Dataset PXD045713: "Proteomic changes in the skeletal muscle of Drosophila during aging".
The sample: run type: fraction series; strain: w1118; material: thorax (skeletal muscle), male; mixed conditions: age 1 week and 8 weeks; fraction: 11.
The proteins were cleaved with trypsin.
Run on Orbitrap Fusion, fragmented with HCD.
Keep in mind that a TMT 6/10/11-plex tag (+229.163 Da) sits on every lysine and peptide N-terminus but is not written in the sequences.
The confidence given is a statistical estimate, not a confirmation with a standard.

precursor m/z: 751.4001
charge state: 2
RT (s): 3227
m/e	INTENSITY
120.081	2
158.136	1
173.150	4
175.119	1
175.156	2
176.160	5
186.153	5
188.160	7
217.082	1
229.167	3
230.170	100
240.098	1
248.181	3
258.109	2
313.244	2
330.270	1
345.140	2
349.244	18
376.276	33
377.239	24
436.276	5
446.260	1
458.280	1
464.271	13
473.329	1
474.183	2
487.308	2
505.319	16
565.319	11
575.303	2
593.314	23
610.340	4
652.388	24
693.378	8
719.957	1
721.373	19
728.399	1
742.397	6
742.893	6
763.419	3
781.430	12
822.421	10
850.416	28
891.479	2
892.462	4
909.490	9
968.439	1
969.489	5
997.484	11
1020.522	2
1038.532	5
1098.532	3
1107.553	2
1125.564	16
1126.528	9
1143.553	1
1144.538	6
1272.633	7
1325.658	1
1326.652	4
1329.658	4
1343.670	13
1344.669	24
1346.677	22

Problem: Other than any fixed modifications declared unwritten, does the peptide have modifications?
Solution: No modification to report.

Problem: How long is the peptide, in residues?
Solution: It contains 8 residues.

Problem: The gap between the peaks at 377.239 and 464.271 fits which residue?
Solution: The spacing of 87.032 matches serine (S), whose residue mass is 87.032.

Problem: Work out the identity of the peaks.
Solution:
- 376.276: y1 +K
- 505.319: y2 +E
- 652.388: y3 +F
- 781.430: y4 +E
- 909.490: y5 +Q
- 1038.532: y6 +E
- 1125.564: y7 +S
- 377.239: b1 +F
- 464.271: b2 +S
- 593.314: b3 +E
- 721.373: b4 +Q
- 850.416: b5 +E
- 997.484: b6 +F
- 1126.528: b7 +E
- 487.308: y2-H2O
- 763.419: y4-H2O
- 891.479: y5-H2O
- 892.462: y5-NH3
- 1020.522: y6-H2O
- 1107.553: y7-H2O
- 446.260: b2-H2O
- 575.303: b3-H2O
- 349.244: a1
- 436.276: a2
- 565.319: a3
- 693.378: a4
- 822.421: a5
- 969.489: a6
- 1098.532: a7
- 742.397: prec-H2O²⁺
- 742.893: prec-NH3²⁺
- 217.082: internal-SE
- 240.098: internal-EQ-H2O
- 258.109: internal-EQ
- 345.140: internal-SEQ
- 474.183: internal-SEQE
- 120.081: Imm-F
- 230.170: whole tag

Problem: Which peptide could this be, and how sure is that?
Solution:
#1 FSEQEFEK	0.99

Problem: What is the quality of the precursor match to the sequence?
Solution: Since the calculated m/z is 751.4006, the error works out to -0.6 ppm.

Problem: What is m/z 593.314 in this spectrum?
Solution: m/z 593.314 represents b3, namely the first 3 residues (FSE), charge 1+.